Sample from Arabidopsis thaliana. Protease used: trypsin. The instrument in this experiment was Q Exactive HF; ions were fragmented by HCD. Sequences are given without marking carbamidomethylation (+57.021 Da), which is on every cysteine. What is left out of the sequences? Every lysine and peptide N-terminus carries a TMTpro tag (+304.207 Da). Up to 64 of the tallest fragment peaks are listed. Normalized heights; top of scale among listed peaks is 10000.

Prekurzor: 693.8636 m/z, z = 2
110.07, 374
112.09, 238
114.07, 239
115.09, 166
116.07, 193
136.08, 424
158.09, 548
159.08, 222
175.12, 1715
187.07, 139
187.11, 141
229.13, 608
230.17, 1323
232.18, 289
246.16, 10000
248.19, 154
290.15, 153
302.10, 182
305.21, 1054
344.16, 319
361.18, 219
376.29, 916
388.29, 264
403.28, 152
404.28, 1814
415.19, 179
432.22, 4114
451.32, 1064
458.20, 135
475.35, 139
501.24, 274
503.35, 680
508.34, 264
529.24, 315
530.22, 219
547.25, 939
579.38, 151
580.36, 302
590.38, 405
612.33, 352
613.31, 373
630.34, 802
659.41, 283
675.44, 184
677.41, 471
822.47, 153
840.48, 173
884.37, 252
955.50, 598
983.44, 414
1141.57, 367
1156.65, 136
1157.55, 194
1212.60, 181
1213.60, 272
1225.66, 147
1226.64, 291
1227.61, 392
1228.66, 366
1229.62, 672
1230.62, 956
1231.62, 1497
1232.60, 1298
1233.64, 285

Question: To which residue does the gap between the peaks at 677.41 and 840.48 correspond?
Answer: Gap of 163.07 observed, consistent with residue mass 163.06 for tyrosine (Y).

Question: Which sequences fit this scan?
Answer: {"VVSSYN[Deamidated]ADAR": 0.99}

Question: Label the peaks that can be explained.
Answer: {"112.09": "imm. R-17", "136.08": "imm. Y", "158.09": "y1-17", "159.08": "int N[Deamidated]A-28", "175.12": "y1", "187.07": "int N[Deamidated]A", "187.11": "int VS", "229.13": "y2-17", "246.16": "y2", "302.10": "int N[Deamidated]AD", "305.21": "whole tag", "344.16": "y3-17", "361.18": "y3", "376.29": "a1", "404.28": "b1", "415.19": "y4-17", "432.22": "y4", "475.35": "a2", "503.35": "b2", "529.24": "y5-18", "530.22": "y5-17", "547.25": "y5", "590.38": "b3", "659.41": "b4-18", "677.41": "b4", "822.47": "b5-18", "840.48": "b5", "884.37": "y8", "955.50": "b6", "983.44": "y9", "1141.57": "b8", "1212.60": "b9"}